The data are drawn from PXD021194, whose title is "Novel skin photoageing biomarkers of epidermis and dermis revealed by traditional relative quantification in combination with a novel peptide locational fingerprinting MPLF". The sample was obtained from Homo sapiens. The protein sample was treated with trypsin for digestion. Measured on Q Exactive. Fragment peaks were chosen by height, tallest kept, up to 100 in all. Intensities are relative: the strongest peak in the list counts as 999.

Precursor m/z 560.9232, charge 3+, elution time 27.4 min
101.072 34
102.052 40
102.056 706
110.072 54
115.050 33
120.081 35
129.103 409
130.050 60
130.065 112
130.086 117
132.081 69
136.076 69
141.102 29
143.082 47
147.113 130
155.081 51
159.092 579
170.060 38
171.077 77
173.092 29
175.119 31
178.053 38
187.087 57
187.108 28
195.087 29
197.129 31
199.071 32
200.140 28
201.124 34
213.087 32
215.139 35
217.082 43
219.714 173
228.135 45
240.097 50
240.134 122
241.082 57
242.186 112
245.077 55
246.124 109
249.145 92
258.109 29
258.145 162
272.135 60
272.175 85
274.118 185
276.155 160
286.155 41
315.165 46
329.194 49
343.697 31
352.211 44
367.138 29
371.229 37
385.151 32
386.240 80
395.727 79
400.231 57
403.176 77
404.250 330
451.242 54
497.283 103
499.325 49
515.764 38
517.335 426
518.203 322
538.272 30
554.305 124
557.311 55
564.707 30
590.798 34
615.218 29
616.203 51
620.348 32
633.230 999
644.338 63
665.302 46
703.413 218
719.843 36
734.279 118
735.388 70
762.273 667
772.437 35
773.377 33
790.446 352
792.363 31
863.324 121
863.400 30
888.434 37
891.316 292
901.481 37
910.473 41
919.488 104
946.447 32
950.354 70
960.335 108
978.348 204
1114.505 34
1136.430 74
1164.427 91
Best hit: WEMDEAESWIKEK
Posterior probability: 0.99
Other candidates: none close
Mods: none
Theoretical neutral mass: 1679.7501 Da
Intensity explained: 55%
Backbone bonds with an ion: 7 of 12
From protein: Spectrin beta chain, erythrocytic (SPTB, P11277)
Location: 644-656
Taxon: Homo sapiens
Observed mass: 1679.748 Da
Fragment ions: {"immonium E": 102.056, "y1-H2O": 129.103, "y1-NH3": 130.086, "y1": 147.113, "immonium W": 159.092, "y2-H2O": 258.145, "y2": 276.155, "y5-NH3²⁺": 343.697, "y5²⁺": 352.211, "int(IKE)": 371.229, "y3-H2O": 386.240, "y6²⁺": 395.727, "y3": 404.250, "y7-H2O²⁺": 451.242, "y4-H2O": 499.325, "y4": 517.335, "int(WIKE)": 557.311, "y5": 703.413, "a6": 734.279, "b6": 762.273, "y6-H2O": 772.437, "y6": 790.446, "a7": 863.324, "b7": 891.316, "y7-H2O": 901.481, "y7": 919.488, "a8": 950.354, "b8-H2O": 960.335, "b8": 978.348, "a9": 1136.430, "b9": 1164.427}